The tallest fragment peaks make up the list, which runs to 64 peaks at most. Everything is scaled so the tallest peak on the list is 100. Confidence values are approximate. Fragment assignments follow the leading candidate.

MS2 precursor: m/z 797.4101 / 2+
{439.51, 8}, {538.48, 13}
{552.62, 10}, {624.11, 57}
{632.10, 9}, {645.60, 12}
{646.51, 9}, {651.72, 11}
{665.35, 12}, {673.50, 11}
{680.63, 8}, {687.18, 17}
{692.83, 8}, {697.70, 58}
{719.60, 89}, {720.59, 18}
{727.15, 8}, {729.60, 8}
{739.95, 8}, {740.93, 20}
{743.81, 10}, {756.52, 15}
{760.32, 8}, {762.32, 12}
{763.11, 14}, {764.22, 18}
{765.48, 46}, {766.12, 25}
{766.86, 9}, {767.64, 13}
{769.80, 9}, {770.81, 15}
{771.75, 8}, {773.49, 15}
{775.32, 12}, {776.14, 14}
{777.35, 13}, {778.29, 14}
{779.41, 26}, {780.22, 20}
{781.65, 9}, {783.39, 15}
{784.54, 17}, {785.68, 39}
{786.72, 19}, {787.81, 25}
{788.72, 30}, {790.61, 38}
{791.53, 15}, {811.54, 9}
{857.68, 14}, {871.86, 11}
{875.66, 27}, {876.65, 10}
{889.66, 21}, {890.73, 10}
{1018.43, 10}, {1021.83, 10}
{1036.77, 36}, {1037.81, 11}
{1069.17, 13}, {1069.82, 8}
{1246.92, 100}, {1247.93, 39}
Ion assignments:
y11++ 624.11
y12++ 697.70
y6 719.60
y6 isotope 720.59
precursor-H2O++ 788.72
y7 790.61
y7 isotope 791.53
b8-H2O 857.68
b8 875.66
b8 isotope 876.65
y8 889.66
y8 isotope 890.73
y9 1036.77
y9 isotope 1037.81
y11 1246.92
y11 isotope 1247.93
First choice: ISM(+15.99)PIM(+15.99)VAPTAFQR [99%]
Calculated mass: 1592.8055 Da; Mass error: +0.1 ppm; Share of listed intensity explained: 46%; Backbone bonds with an ion: 6 of 13; Source protein: (S)-2-hydroxy-acid oxidase (SELMODRAFT_266585, D8QNN2); Residues: 73-86; Measured neutral mass: 1592.806 Da

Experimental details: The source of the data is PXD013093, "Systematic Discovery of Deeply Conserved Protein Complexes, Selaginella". Taxon: Selaginella moellendorffii. Sample conditions: run type: fraction series; material: green tissue; extract: native protein extract, size exclusion chromatography; fraction: SEC fraction 23. The digest was prepared with trypsin. The instrument was Orbitrap Fusion Lumos. The fragment scans are low resolution (about ±0.5 m/z).